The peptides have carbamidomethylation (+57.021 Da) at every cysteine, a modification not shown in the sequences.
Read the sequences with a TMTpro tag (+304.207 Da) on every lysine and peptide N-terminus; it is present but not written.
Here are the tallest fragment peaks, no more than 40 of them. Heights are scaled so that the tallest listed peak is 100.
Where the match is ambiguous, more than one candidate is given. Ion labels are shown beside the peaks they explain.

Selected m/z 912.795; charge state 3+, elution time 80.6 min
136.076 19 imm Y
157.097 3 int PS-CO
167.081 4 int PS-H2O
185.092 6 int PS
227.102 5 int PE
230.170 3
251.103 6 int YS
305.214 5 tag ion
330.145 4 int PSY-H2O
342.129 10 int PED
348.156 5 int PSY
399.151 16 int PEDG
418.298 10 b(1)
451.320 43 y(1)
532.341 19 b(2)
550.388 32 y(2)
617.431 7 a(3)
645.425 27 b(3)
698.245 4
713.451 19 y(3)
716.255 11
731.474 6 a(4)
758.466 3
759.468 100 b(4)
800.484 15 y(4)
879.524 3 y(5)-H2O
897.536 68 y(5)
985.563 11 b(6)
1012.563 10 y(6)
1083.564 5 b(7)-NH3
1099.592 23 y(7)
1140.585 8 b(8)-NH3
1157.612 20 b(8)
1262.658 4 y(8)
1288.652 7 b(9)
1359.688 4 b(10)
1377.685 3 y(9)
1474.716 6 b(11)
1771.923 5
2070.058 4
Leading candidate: LNINPEDGMADYSDPSYVK
Reliability: 99%
PTMs: only the fixed ones
Elemental formula: C108[13C]14H188N24[15N]4O40S
Calculated monoisotopic mass: 2735.3609 Da
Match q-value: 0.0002
Taxon: Rattus norvegicus
Observed mass: 2735.363 Da

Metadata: Taxonomy: Rattus norvegicus. Recorded for this sample: material: hippocampus; time: aged (70 weeks old at start); tmt mix: ethanol gavage and water gavage rats; fraction: 21. Proteins were digested with trypsin. Data acquired on Q Exactive HF.